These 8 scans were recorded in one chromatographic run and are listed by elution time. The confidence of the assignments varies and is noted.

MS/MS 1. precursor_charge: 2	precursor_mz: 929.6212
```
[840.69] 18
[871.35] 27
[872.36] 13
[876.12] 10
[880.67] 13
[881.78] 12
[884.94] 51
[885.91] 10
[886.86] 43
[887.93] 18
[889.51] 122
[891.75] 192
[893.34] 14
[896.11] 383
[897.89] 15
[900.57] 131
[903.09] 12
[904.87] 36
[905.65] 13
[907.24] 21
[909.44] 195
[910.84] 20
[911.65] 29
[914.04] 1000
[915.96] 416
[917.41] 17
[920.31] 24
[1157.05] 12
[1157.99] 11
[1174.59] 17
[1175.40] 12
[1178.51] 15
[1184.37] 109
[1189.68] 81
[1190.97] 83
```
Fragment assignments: no ion series assigned
Proposed peptide: none found

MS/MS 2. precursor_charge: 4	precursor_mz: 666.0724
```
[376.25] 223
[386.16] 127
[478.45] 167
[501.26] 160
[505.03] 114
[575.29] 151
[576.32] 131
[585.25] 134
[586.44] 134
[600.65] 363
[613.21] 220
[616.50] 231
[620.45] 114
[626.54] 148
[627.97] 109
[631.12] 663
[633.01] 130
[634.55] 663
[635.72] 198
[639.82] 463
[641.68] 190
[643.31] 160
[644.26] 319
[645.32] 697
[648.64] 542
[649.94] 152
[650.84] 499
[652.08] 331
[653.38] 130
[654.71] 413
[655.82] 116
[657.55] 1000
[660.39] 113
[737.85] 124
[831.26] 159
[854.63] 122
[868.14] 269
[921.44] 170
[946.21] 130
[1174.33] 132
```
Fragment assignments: no ion series assigned
Proposed peptide: no peptide assigned

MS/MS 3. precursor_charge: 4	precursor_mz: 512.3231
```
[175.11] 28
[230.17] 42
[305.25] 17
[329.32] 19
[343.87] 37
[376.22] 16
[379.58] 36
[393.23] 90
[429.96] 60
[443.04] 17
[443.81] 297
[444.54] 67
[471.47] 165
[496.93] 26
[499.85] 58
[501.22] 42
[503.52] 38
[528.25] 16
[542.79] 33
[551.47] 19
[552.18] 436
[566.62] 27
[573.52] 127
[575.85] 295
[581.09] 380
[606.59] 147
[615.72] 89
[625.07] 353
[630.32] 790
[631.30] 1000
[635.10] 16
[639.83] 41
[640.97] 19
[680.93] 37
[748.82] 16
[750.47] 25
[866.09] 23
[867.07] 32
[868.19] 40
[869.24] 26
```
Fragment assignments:
175.11	y1
393.23	y3
496.93	y6++
581.09	y8++
680.93	y10++
573.52	y11+++
343.87	b2++
443.81	b4++
471.47	b7+++
552.18	b9+++
575.85	b10+++
625.07	b11+++
Proposed peptide: [+229.1629]-VK[+229.1629]AEPAK[+229.1629]IEAFR
Match confidence: 95%
Mods: a TMT 6/10/11-plex tag on the N-terminus, a TMT 6/10/11-plex tag on K2 and a TMT 6/10/11-plex tag on K7
Formula: C86[13C]12H163N20[15N]3O23
Theoretical neutral mass: 2045.2606 Da

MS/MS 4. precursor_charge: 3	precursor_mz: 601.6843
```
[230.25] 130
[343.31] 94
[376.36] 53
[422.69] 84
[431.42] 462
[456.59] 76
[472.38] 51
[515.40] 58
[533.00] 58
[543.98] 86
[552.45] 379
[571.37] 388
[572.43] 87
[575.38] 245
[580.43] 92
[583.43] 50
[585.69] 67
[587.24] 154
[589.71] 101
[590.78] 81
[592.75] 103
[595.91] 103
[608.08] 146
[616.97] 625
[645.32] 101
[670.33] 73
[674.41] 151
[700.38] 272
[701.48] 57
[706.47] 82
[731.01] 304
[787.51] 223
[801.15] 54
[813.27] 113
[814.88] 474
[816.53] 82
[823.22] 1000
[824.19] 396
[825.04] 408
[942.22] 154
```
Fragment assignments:
431.42	y5++
552.45	y7++
616.97	y8++
674.41	y9++
731.01	y10++
343.31	b1
571.37	b3
700.38	b4
814.88	b10++
515.40	y2-NH3
595.91	prec-H2O+++
701.48	b4 13C
Proposed peptide: [+229.1629]-LIDELENSQK[+229.1629]R
Match confidence: 99%
Mods: a TMT 6/10/11-plex tag on the N-terminus and a TMT 6/10/11-plex tag on K10
Formula: C72[13C]8H137N19[15N]2O25
Theoretical neutral mass: 1802.0304 Da

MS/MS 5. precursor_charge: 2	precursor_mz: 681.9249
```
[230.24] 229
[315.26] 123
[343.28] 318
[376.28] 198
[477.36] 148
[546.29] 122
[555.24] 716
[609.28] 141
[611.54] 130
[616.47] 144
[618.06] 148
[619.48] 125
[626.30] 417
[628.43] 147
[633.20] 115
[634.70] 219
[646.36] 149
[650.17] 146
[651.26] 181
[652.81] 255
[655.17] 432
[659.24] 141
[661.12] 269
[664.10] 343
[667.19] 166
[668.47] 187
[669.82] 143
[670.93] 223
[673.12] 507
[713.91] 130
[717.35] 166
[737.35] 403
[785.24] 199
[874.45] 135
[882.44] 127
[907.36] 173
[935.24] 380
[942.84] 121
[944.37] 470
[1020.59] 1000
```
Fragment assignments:
376.28	y1
477.36	y2
737.35	y4
1020.59	y7
343.28	b1
626.30	b4
315.26	a1
673.12	prec-H2O++
Proposed peptide: [+229.1629]-LPADFITK[+229.1629]
Match confidence: 45%

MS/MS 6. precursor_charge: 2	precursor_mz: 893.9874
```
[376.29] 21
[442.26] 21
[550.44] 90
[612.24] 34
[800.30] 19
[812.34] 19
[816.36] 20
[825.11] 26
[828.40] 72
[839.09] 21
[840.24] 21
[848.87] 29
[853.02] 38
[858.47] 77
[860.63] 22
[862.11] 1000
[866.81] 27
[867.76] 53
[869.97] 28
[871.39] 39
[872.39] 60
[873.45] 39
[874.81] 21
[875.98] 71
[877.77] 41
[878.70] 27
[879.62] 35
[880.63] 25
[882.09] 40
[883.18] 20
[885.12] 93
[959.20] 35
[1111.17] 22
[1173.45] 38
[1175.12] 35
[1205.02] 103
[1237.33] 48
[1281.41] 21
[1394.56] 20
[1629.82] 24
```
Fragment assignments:
376.29	y1
550.44	y3
812.34	y5
959.20	y6
442.26	b2
612.24	b4
828.40	b6
1237.33	b9
800.30	a6
885.12	prec-H2O++
Proposed peptide: [+229.1629]-VLGITDM[+15.9949]FDSSK[+229.1629]
Match confidence: 90%
Mods: a TMT 6/10/11-plex tag on the N-terminus, oxidation on M7 and a TMT 6/10/11-plex tag on K12
Formula: C73[13C]8H133N15[15N]2O25S
Theoretical neutral mass: 1785.9588 Da

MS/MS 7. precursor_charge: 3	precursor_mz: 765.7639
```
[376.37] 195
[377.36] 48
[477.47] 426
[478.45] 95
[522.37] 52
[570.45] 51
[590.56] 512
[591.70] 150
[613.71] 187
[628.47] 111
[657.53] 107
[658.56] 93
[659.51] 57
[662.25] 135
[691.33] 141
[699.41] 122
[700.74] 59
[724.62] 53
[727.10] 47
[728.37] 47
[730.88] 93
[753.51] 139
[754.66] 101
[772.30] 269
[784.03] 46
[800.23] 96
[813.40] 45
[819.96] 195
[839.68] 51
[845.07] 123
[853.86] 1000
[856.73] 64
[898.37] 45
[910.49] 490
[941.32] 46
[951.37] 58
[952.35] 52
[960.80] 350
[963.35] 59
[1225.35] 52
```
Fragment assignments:
376.37	y1
657.53	y4
853.86	y14++
910.49	y15++
590.56	b3
819.96	b13++
960.80	b16++
591.70	b3 13C
Proposed peptide: [+229.1629]-M[+15.9949]VNPTTVLESPHSLPAK[+229.1629]
Match confidence: 35%

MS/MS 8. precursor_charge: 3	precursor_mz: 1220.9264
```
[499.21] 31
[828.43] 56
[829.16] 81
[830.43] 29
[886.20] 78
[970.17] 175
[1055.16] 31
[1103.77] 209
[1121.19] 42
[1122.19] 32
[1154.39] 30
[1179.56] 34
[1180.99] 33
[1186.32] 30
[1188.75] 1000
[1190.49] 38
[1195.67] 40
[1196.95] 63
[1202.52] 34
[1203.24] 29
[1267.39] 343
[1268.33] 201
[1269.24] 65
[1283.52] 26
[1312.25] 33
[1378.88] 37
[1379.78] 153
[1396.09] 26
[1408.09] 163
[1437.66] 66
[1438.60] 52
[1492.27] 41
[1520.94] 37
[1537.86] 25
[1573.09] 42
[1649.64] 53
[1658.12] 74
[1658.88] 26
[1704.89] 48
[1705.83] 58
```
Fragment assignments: no ion series assigned
Proposed peptide: no reliable match

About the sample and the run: The sample was sourced from Homo sapiens. The study tests whether modulating Wnt signalling (WNT3A, WNT4, WNT5A, WNT5B, WNT5A plus WNT5B, or the tankyrase inhibitor G007-LK) helps hiPSC-derived stage 7 insulin-producing cells mature toward adult human islets. Cells from three hiPSC lines at stages S6, S7 day 7, S7 day 14 and Wnt-modulated S7 cells, together with pooled adult human islets, were compared by TMT 11-plex global proteomics. Each LC-MS run is one basic-pH fraction of a multiplexed pool, so each run holds all conditions. Cells and islets lysed, FASP digestion, TMT 11-plex labelling, offline basic pH reversed-phase fractionation into 12 fractions; nanoLC (Accucore C18, 2.5 h gradient) on Orbitrap Fusion with multi-notch SPS-MS3 quantification. Conditions of this sample: run type: fraction series; material: hiPSC-derived pancreatic endocrine cells and adult pancreatic islets (mixed in TMT pool); extract: basic pH reversed-phase peptide fraction. Peptides were produced with trypsin as the protease. Instrument used: Orbitrap Fusion. Fragmentation used: CID. Expect fragment mass errors of up to 0.5 m/z.